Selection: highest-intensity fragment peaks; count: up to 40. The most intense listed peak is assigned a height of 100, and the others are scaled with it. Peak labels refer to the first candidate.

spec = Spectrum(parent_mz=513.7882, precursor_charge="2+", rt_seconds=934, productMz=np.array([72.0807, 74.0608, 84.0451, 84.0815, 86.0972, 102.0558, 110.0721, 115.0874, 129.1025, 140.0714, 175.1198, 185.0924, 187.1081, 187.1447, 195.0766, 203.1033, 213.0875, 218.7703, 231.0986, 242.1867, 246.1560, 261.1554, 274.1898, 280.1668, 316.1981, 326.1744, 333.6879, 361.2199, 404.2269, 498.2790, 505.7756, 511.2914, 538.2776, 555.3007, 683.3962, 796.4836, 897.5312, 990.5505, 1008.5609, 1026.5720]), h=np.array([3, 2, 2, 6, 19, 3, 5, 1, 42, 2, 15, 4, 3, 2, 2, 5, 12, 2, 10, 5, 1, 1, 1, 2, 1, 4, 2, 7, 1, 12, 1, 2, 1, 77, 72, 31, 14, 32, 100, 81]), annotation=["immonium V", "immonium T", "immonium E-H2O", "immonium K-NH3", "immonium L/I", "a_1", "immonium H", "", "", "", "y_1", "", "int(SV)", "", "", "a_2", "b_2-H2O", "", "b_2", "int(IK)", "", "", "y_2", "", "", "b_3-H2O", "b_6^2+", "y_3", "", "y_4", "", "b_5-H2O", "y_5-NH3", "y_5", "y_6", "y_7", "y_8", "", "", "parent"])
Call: ETIKGHSVR
Confidence in the match: near certain
PTMs: none; Theoretical neutral mass: 1025.5618 Da; Error: +0.1 ppm; Taxon: Homo sapiens; Precursor neutral mass: 1025.562 Da

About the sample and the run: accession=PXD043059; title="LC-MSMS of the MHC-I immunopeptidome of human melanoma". The origin of the sample is Homo sapiens. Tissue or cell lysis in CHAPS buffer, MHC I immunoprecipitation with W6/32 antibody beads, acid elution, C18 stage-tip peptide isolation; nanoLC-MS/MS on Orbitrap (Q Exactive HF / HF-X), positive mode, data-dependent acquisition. Conditions of this sample: extract: MHC class I immunoprecipitated peptides. No protease step here; the peptides were measured undigested.